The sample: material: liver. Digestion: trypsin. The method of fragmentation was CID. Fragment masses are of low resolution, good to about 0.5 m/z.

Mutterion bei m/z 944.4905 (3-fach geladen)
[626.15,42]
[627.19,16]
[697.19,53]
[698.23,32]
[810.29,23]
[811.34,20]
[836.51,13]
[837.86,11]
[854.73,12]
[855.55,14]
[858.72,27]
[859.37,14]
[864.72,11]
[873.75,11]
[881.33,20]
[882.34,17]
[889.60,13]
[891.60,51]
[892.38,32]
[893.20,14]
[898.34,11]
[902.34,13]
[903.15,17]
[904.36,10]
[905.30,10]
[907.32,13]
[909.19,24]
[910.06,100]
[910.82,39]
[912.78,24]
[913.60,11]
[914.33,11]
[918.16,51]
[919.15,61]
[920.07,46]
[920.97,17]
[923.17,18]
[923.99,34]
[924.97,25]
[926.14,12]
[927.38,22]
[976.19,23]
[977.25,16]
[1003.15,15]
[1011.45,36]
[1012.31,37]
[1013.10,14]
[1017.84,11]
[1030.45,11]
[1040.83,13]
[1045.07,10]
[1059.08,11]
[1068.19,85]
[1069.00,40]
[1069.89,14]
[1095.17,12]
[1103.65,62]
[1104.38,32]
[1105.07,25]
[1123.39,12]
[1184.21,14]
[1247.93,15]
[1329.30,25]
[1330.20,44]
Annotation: 626.15 (y4); 697.19 (y5); 810.29 (y6); 881.33 (y7); 1123.39 (y9); 912.78 (y17²⁺); 919.15 (b19²⁺); 976.19 (b20²⁺); 1011.45 (b21²⁺); 1068.19 (b22²⁺); 1103.65 (b23²⁺); 1247.93 (b25²⁺); 1329.30 (b26²⁺); 627.19 (y4+i)
Candidates:
1. [+57.0215]-SPKPVVAAISGSC[+57.0215]LGGGLELAIAC[+57.0215]QYR | 30%
Measured neutral mass: 2830.450 Da